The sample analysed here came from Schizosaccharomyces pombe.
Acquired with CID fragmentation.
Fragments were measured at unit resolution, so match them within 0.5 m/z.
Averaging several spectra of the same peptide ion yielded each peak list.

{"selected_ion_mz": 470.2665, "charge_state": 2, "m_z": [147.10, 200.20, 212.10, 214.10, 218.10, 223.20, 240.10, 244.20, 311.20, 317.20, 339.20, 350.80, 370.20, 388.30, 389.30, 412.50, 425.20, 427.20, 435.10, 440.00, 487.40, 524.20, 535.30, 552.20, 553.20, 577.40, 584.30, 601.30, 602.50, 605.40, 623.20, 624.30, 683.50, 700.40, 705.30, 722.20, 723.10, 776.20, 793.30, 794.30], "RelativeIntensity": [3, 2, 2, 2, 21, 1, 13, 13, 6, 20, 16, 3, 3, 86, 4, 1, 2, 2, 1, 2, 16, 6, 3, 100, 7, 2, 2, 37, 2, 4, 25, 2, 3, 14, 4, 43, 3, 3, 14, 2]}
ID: E[-18.0106]QVNVAVAK 0.99
Elemental formula: C41H70N12O13
Calculated monoisotopic mass: 938.5185 Da
Share of listed intensity explained: 96%
Bond coverage: 7 of 8
From protein: Large ribosomal subunit protein eL14 (rpl14, O94238)
Protein positions: 122-130
Protein's organism: Schizosaccharomyces pombe
Matched peaks:
* 147.10 = y_1
* 200.20 = y_2-18
* 212.10 = a_2
* 218.10 = y_2
* 240.10 = b_2
* 244.20 = y_5^2
* 311.20 = a_3
* 317.20 = y_3
* 339.20 = b_3
* 350.80 = y_7^2
* 370.20 = y_4-18
* 388.30 = y_4
* 389.30 = y_4 iso1
* 425.20 = a_4
* 487.40 = y_5
* 524.20 = a_5
* 535.30 = b_5-17
* 552.20 = b_5
* 553.20 = b_5 iso1
* 584.30 = y_6-17
* 601.30 = y_6
* 605.40 = b_6-18
* 623.20 = b_6
* 624.30 = b_6 iso1
* 700.40 = y_7
* 705.30 = b_7-17
* 722.20 = b_7
* 723.10 = b_7 iso1
* 793.30 = b_8
* 794.30 = b_8 iso1